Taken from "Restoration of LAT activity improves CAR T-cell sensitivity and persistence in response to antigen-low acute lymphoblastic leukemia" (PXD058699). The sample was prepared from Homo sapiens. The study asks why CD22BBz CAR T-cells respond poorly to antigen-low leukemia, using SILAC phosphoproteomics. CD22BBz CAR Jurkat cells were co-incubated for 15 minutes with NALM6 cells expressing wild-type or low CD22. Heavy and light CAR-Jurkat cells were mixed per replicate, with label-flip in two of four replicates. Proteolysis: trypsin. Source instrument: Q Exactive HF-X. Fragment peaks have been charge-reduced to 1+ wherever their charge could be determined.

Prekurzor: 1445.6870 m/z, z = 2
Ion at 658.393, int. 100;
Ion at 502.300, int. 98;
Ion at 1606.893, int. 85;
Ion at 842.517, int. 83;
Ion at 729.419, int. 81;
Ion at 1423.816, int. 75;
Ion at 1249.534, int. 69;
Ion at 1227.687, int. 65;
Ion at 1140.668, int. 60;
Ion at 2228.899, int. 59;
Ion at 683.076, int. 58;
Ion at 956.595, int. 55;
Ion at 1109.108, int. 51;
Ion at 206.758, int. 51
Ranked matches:
1. AAGAGEDADWLEGGS[+79.9663]PVSGQLLAGVQVQK, probability 90%
Modifications: phosphorylation on S15; Formula: C121H193N34O46P; Calculated mass: 2889.3546 Da; Matched intensity: 65%; Bond coverage: 7 of 28; Source protein: Structure-specific endonuclease subunit SLX4 (SLX4, Q8IY92); Organism: Homo sapiens; Measured neutral mass: 2889.359 Da; Order not shown by the fragments: A1-S15, P16-V17, G19-L21, G24-V25, Q26-K29
Peak assignments: [(658.393, "y6"), (502.300, "y4"), (1606.893, "y17-H3PO4"), (842.517, "y8"), (729.419, "y7"), (1423.816, "y14"), (1227.687, "y12"), (1140.668, "y11")]